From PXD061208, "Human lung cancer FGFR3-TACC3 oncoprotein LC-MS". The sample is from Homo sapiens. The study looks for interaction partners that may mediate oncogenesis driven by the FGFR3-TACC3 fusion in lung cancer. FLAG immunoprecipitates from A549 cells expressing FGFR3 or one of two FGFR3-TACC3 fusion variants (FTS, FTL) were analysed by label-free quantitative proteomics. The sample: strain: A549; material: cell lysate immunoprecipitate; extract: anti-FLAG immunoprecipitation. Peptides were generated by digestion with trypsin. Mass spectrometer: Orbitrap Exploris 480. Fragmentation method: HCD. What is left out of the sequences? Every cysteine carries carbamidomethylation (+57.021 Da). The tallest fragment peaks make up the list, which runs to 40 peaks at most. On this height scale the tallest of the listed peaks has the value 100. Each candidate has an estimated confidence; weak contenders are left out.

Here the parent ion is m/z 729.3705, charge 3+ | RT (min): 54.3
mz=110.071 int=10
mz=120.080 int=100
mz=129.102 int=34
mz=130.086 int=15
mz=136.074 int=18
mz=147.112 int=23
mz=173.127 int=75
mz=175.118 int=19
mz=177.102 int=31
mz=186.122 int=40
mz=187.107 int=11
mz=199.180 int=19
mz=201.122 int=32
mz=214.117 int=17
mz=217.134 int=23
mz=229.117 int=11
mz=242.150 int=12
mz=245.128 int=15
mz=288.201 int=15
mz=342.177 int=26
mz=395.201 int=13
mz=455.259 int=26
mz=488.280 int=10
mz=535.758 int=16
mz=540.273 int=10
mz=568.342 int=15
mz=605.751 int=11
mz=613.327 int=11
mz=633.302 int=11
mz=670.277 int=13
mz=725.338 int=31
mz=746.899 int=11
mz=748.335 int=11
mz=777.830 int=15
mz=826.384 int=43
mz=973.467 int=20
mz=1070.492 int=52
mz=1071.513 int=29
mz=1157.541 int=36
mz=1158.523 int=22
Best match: NVQLLSQFVSPFTGCIYGR - 99%
Molecular formula: C99H152N26O28S
Precursor error: -4.3 ppm
Explained intensity: 67%
Backbone bonds with an ion: 11 of 18
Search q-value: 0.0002
Protein match: Small ribosomal subunit protein bS18m (MRPS18C, Q9Y3D5)
Protein's organism: Homo sapiens
Residues the ladder does not order: N1-V2, S6-V9, G14-I16, Y17-G18
Annotation:
mz=110.071 int=10 [unassigned]
mz=120.080 int=100 [F immonium]
mz=129.102 int=34 [unassigned]
mz=130.086 int=15 [unassigned]
mz=136.074 int=18 [Y immonium]
mz=147.112 int=23 [unassigned]
mz=173.127 int=75 [internal LS-CO]
mz=175.118 int=19 [y(1)]
mz=177.102 int=31 [unassigned]
mz=186.122 int=40 [a(2)]
mz=187.107 int=11 [internal VS]
mz=199.180 int=19 [unassigned]
mz=201.122 int=32 [internal LS]
mz=214.117 int=17 [b(2)]
mz=217.134 int=23 [internal PF-CO]
mz=229.117 int=11 [unassigned]
mz=242.150 int=12 [internal QL]
mz=245.128 int=15 [internal PF]
mz=288.201 int=15 [unassigned]
mz=342.177 int=26 [b(3)]
mz=395.201 int=13 [y(3)]
mz=455.259 int=26 [b(4)]
mz=488.280 int=10 [unassigned]
mz=535.758 int=16 [y(9)²⁺]
mz=540.273 int=10 [unassigned]
mz=568.342 int=15 [b(5)]
mz=605.751 int=11 [unassigned]
mz=613.327 int=11 [unassigned]
mz=633.302 int=11 [unassigned]
mz=670.277 int=13 [unassigned]
mz=725.338 int=31 [y(6)]
mz=746.899 int=11 [unassigned]
mz=748.335 int=11 [unassigned]
mz=777.830 int=15 [unassigned]
mz=826.384 int=43 [y(7)]
mz=973.467 int=20 [y(8)]
mz=1070.492 int=52 [y(9)]
mz=1071.513 int=29 [unassigned]
mz=1157.541 int=36 [y(10)]
mz=1158.523 int=22 [unassigned]